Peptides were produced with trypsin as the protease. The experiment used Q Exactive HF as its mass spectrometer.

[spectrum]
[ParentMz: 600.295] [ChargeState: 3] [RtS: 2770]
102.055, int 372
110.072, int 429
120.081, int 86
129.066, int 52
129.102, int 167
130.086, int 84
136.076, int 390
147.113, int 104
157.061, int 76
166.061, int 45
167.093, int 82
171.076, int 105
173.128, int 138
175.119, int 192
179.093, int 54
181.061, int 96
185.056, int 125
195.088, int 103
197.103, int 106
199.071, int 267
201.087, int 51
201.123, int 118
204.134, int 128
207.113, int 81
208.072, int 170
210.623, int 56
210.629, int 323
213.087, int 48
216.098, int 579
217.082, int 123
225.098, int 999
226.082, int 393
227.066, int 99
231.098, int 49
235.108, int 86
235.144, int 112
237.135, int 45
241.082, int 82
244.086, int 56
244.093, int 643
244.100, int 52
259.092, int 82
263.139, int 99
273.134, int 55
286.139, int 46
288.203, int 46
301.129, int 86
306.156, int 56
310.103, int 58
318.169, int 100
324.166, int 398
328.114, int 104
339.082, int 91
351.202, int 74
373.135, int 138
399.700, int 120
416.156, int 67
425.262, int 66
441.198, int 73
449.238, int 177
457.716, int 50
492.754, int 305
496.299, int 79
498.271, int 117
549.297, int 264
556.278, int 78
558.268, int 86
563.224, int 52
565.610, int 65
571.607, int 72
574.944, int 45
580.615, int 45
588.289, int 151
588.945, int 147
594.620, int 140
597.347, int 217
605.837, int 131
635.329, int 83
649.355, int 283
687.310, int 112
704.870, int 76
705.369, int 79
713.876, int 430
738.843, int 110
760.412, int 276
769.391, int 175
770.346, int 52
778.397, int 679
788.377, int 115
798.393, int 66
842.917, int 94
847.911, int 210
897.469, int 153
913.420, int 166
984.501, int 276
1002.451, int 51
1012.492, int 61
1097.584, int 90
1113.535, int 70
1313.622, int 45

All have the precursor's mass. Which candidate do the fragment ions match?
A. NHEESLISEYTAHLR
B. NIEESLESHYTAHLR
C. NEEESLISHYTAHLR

C, sequence NEEESLISHYTAHLR.

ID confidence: 99%
Interpreted peaks: immonium E at 102.055 | immonium H at 110.072 | immonium Y at 136.076 | internal-SL-CO at 173.128 | y1 at 175.119 | internal-SH-CO at 197.103 | internal-ES-H2O at 199.071 | internal-SL at 201.123 | a2 at 216.098 | internal-ES at 217.082 | internal-SH at 225.098 | b2-H2O at 226.082 | b2-NH3 at 227.066 | internal-EE-CO at 231.098 | internal-EE-H2O at 241.082 | b2 at 244.093 | internal-EE at 259.092 | internal-HY-CO at 273.134 | y2 at 288.203 | internal-HY at 301.129 | b3 at 373.135 | y3 at 425.262 | y7(2+) at 449.238 | y8(2+) at 492.754 | y4 at 496.299 | y9(2+) at 549.297 | p-NH3(3+) at 594.620 | y5 at 597.347 | y10(2+) at 605.837 | y11(2+) at 649.355 | y12-H2O(2+) at 704.870 | y12-NH3(2+) at 705.369 | y12(2+) at 713.876 | y6 at 760.412 | y13-H2O(2+) at 769.391 | y13(2+) at 778.397 | y14(2+) at 842.917 | y7 at 897.469 | y8 at 984.501 | y9 at 1097.584